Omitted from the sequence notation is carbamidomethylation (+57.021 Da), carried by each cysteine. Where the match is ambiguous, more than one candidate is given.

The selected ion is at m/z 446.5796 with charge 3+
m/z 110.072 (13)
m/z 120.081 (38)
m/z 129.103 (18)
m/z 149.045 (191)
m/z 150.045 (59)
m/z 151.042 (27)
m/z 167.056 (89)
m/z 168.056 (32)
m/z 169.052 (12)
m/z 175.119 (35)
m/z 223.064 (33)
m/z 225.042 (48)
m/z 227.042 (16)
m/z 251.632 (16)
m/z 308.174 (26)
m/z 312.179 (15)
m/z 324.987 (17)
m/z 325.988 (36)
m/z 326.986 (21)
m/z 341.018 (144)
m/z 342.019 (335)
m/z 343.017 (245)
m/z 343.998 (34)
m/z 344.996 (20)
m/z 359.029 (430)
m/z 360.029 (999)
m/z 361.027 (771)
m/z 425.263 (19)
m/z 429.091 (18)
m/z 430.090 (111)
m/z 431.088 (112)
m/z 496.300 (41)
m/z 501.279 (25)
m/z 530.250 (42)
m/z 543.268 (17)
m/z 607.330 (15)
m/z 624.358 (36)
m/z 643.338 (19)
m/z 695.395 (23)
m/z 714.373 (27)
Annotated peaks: {"b4": 530.25, "y4": 496.30, "b2-NH3^2": 120.08, "y5": 624.36, "y1": 175.12, "b6": 714.37, "y6": 695.40, "b5": 643.34, "y3": 425.26, "y2": 312.18, "y5-NH3": 607.33, "imm. H": 110.07}
Ranking:
1. VRNCLAQAIHR, probable
Chemical formula: C55H96N22O15S
Theoretical neutral mass: 1336.7146 Da
Explained intensity: 8%
Protein's organism: Vibrio cholerae
Residues the ladder does not order: V1-C4

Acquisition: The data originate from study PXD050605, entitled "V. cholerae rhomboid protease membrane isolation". Origin (species): Vibrio cholerae O1 biovar El Tor str. N16961. The peptides result from digestion with trypsin. Measured on Orbitrap Fusion Lumos.